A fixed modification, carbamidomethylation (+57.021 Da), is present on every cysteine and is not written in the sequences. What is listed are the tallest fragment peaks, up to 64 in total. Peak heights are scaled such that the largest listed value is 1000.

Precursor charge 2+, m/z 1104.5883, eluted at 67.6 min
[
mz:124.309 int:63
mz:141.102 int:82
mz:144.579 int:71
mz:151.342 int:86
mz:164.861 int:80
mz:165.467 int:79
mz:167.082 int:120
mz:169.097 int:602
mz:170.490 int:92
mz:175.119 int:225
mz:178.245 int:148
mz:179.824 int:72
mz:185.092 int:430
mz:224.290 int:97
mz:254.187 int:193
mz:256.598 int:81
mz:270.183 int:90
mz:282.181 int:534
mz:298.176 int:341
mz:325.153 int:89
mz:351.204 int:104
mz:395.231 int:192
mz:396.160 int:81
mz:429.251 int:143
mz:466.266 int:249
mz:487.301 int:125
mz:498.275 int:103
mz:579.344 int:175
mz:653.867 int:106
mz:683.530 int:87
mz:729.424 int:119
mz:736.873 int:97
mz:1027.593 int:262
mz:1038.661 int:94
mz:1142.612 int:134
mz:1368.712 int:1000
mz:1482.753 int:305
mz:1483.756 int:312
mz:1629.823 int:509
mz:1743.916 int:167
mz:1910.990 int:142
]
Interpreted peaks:
  175.119 y1 +R
  487.301 y4 +QAL
  729.424 y6 +LE
  1027.593 y9 +LNA
  1142.612 y10 +D
  1368.712 y12 +PE
  1482.753 y13 +N
  1629.823 y14 +F
  1910.990 y17 +PAI
  185.092 b2 +[Acetyl]-AA
  298.176 b3 +L
  395.231 b4 +P
  466.266 b5 +A
  579.344 b6 +I
  167.082 b2-H2O
  270.183 a3
  141.102 internal PA-CO
  169.097 internal PA
  282.181 internal ALP
  429.251 internal PAIF
  1483.756 y13 13C
Top candidate: [Acetyl]-AALPAIFNPEDLNALEQALR, 90%
Modifications: acetylation on the N-terminus
Precursor mass error: +1.5 ppm
Matched intensity: 75%
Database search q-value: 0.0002
Precursor neutral mass: 2207.162 Da
Stretches of unproven order: A1-A2, P9-E10, L12-A14, L15-E16, Q17-L19

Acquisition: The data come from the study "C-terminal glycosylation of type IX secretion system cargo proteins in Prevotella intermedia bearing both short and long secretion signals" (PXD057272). In terms of species, the sample is from Prevotella intermedia ATCC 25611 = DSM 20706. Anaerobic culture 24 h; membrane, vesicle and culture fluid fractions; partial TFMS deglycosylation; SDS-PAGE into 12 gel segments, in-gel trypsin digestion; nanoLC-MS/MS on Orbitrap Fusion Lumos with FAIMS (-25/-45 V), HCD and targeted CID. Sample details: strain: ATCC 25611; medium: brain-heart infusion and tryptic soy broth with hemin, vitamin K and cysteine; time: 24 h growth. Cleaved with trypsin. Mass spectrometer: Orbitrap Fusion Lumos.